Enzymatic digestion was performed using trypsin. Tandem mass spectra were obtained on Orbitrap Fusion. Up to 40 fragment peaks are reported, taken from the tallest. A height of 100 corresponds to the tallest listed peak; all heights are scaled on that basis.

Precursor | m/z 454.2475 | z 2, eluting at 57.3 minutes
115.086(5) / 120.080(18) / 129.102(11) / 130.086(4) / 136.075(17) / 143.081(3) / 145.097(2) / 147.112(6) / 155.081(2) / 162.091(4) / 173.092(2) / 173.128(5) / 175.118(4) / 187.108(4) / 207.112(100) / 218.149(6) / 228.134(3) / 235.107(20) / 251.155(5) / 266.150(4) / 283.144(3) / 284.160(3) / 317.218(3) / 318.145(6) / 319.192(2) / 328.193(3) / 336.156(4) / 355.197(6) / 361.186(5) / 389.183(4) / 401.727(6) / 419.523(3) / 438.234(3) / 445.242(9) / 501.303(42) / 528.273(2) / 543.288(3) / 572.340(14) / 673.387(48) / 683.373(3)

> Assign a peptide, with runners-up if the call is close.
SFTAPSVAK (near certain)

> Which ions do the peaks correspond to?
147.112 -> y1, 218.149 -> y2, 317.218 -> y3, 501.303 -> y5, 251.155 -> y5++, 572.340 -> y6, 673.387 -> y7, 235.107 -> b2, 336.156 -> b3, 129.102 -> y1-H2O, 130.086 -> y1-NH3, 328.193 -> y7-H2O++, 401.727 -> y8-H2O++, 318.145 -> b3-H2O, 389.183 -> b4-H2O, 207.112 -> a2, 445.242 -> prec-H2O++, 145.097 -> internal-TA-CO, 155.081 -> internal-TA-H2O, 173.092 -> internal-TA, 187.108 -> internal-SV, 266.150 -> internal-PSV-H2O, 284.160 -> internal-PSV, 355.197 -> internal-APSV, 120.080 -> imm(F)